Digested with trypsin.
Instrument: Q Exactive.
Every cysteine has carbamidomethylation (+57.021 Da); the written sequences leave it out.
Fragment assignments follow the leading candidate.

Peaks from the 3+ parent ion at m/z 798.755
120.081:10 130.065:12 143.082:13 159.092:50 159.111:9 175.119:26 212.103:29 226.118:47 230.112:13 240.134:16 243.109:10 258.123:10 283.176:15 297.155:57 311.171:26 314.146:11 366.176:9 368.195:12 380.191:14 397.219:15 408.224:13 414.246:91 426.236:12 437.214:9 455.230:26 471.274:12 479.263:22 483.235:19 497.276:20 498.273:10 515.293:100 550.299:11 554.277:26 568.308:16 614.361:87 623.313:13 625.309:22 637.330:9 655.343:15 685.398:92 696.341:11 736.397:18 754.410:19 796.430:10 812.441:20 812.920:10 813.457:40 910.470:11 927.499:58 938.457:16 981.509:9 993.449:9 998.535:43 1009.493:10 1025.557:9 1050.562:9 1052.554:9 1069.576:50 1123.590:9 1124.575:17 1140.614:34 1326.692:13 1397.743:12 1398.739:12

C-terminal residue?
R = arginine.

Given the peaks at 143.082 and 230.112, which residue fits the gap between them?
For a gap of 87.030, the match is serine (S), with residue mass 87.032.

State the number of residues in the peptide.
Length: 25 residues.

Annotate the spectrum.
y1 (175.12), y4 (414.25), y5 (515.29), y6 (614.36), y7 (685.40), y8 (813.46), y9 (927.50), y10 (998.54), y11 (1069.58), y12 (1140.61), y13 (1326.69), b2 (143.08), b3 (230.11), y4-NH3 (397.22), y8-NH3 (796.43), y9-NH3 (910.47), y10-NH3 (981.51), y11-NH3 (1052.55), y12-NH3 (1123.59), b3-H2O (212.10), b4-H2O (311.17), b5-H2O (368.20), b7-H2O (568.31), b8-H2O (655.34), b9-H2O (754.41), b12-H2O (1050.56), internal PQ (226.12), internal PAA (240.13), internal NQ (243.11), internal AW (258.12), internal PQA (297.16), internal ANQ (314.15), internal PQAW (483.24), internal PQAWA (554.28), internal PQAWAA (625.31), imm(W) (159.09)

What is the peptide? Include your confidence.
AASVGSLSVPQAWAAANQAVTPAAR
Chance of being right: 99%
Other candidates: none